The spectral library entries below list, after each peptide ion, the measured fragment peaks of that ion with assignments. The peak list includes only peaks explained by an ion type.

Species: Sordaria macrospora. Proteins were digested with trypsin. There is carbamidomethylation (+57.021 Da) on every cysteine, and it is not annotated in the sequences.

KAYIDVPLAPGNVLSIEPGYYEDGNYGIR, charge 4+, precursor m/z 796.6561
235.108 7 "AY internal"
269.124 25 "PGN internal"
282.181 13 "PLA internal"
318.145 12 "PGY internal"
330.166 5 "SIE internal"
345.225 9 "y3"
368.193 20 "PGNV internal"
392.182 5 "YID internal"
436.254 5 "PLAPG internal"
463.215 6 "AYID internal"
481.277 10 "PGNVL internal"
508.288 7 "y4"
550.298 10 "PLAPGN internal"
679.352 38 "y6"
690.382 44 "b6"
794.380 49 "y7"
900.520 22 "b8"
905.405 8 "y8-18"
923.420 51 "y8"
971.555 82 "b9"
1086.481 53 "y9"
1239.676 5 "b12"
1306.557 16 "y11"
1403.620 100 "y12"
ID confidence: very high, 99%

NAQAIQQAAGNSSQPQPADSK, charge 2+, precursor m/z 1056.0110
186.087 6 "b2"
200.102 9 "AQ internal"
234.145 15 "y2"
257.124 4 "QQ internal"
297.118 5 "b3-17"
313.186 4 "QAI internal"
314.145 30 "b3"
349.170 9 "y3"
368.156 7 "b4-17"
385.183 59 "b4"
481.240 13 "b5-17"
498.266 11 "b5"
509.233 10 "PQPAD internal"
517.261 100 "y5"
742.372 89 "y7"
808.393 9 "b8-17"
825.416 7 "b8"
853.402 9 "y8-17"
879.430 6 "b9-17"
896.451 5 "b9"
957.459 6 "y9"
1044.493 13 "y10"
1158.525 6 "y11"
1198.530 4 "y12-17"
1215.553 28 "y12"
1357.631 22 "y14"
1468.655 10 "y15-17"
1485.686 5 "y15"
1596.722 8 "y16-17"
ID confidence: very high, 99%

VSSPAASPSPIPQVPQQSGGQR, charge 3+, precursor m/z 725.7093
169.097 2 "b2-18"
185.092 1 "SP internal"
198.123 3 "PQ-28 internal"
226.119 29 "PQ internal"
240.134 2 "PAA internal"
256.129 3 "b3-18"
325.187 12 "PQV internal"
327.166 2 "SPAA internal"
395.229 4 "PSPI internal"
417.222 2 "y4"
495.254 2 "b6-18"
504.251 5 "y5"
511.249 2 "PAASPS internal"
513.264 2 "b6"
582.285 3 "b7-18"
600.299 3 "b7"
632.312 7 "y6"
760.369 5 "y7"
766.370 5 "b9-18"
784.385 3 "b9"
840.399 4 "y8-17"
857.423 100 "y8"
956.490 13 "y9"
976.510 4 "b11-18"
994.521 9 "b11"
1181.597 37 "y11"
1219.630 3 "b13"
ID confidence: very high, 99%

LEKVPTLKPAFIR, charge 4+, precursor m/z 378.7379
120.078 3 "Imm-F"
171.112 3 "PT-28 internal"
175.119 6 "y1"
181.096 5 "PT-18 internal"
199.107 4 "PT internal"
215.139 6 "a2"
240.134 14 "EK-18 internal"
242.185 5 "LK internal"
258.145 3 "EK internal"
288.202 5 "y2"
294.180 5 "PTL-18 internal"
312.190 4 "PTL internal"
316.164 2 "PAF internal"
339.202 8 "EKV-18 internal"
353.219 2 "b3-18"
357.213 7 "EKV internal"
366.230 3 "y6^2"
435.271 10 "y3"
440.286 4 "PTLK internal"
452.284 3 "b4-18"
470.297 7 "b4"
473.295 2 "y8^2"
506.307 10 "y4"
586.330 2 "y5-17"
603.361 100 "y5"
650.386 3 "b6-18"
731.453 10 "y6"
844.537 8 "y7"
945.579 4 "y8"
1024.628 3 "y9-18"
1042.638 16 "y9"
ID confidence: very high, 99%